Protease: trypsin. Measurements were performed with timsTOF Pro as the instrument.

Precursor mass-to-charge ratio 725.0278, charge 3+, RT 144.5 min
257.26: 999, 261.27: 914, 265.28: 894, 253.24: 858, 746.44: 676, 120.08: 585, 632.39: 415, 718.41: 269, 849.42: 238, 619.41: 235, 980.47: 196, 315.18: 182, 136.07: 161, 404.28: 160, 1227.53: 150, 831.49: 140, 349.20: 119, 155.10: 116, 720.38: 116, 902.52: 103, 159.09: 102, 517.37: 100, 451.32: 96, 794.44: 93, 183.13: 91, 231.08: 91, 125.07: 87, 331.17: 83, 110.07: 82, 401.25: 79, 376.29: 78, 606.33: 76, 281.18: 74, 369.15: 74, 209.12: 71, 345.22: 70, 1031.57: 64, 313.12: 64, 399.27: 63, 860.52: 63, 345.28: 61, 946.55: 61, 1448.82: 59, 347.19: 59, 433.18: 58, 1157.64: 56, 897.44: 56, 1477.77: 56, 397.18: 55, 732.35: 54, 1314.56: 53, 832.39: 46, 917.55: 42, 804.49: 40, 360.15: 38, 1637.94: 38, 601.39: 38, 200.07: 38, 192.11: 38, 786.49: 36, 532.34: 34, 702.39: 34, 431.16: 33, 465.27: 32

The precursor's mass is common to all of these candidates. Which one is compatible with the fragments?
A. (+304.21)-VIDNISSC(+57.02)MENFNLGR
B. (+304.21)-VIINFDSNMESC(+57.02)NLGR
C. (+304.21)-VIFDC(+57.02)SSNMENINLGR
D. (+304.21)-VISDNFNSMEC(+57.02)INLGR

Pick A, (+304.21)-VIDNISSC(+57.02)MENFNLGR.

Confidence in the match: 99%
Ions assigned: 120.08: immonium F | 345.22: y3 | 376.29: a1 | 404.28: b1 | 517.37: b2 | 606.33: y5 | 632.39: b3 | 720.38: y6 | 746.44: b4 | 832.39: y7-NH3 | 849.42: y7 | 946.55: b6 | 980.47: y8 | 1227.53: y10 | 1314.56: y11